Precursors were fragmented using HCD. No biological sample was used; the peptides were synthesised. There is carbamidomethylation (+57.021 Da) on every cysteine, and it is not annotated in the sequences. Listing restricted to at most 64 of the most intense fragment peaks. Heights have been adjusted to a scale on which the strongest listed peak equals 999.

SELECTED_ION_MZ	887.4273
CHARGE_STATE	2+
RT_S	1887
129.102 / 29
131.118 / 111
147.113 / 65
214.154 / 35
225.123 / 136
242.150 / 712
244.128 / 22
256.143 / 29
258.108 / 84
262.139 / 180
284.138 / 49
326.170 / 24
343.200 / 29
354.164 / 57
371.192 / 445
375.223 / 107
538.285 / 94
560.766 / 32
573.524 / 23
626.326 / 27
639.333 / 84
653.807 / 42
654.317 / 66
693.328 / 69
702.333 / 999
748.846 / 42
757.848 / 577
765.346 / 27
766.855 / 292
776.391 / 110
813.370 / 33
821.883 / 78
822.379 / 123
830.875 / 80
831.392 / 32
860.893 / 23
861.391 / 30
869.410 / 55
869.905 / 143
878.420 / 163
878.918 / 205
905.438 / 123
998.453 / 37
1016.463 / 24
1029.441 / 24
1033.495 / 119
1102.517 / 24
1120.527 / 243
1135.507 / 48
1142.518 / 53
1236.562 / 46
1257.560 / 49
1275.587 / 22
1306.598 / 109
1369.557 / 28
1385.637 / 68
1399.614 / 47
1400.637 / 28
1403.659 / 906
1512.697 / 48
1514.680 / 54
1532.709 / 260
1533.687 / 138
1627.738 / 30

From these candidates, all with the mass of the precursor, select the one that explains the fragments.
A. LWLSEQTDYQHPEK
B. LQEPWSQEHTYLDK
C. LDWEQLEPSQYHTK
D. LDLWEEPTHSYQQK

LQEPWSQEHTYLDK, choice B.

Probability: 99%
Annotated peaks:
129.102: y1-H2O
147.113: y1
214.154: a2
225.123: b2-NH3
242.150: b2
244.128: y2-H2O
256.143: internal PW-CO
258.108: internal QE
262.139: y2
284.138: internal PW
343.200: a3
354.164: b3-NH3
371.192: b3
375.223: y3
538.285: y4
560.766: y9 2+
626.326: a5
639.333: y5
653.807: y10 2+
654.317: b5
693.328: y11-H2O 2+
702.333: y11 2+
757.848: y12-H2O 2+
766.855: y12 2+
776.391: y6
821.883: y13-H2O 2+
822.379: y13-NH3 2+
830.875: y13 2+
869.410: b7
878.420: precursor-H2O 2+
878.918: precursor-NH3 2+
905.438: y7
998.453: b8
1016.463: y8-NH3
1033.495: y8
1102.517: y9-H2O
1120.527: y9
1135.507: b9
1236.562: b10
1306.598: y10
1385.637: y11-H2O
1399.614: b11
1403.659: y11
1512.697: b12
1514.680: y12-H2O
1532.709: y12
1627.738: b13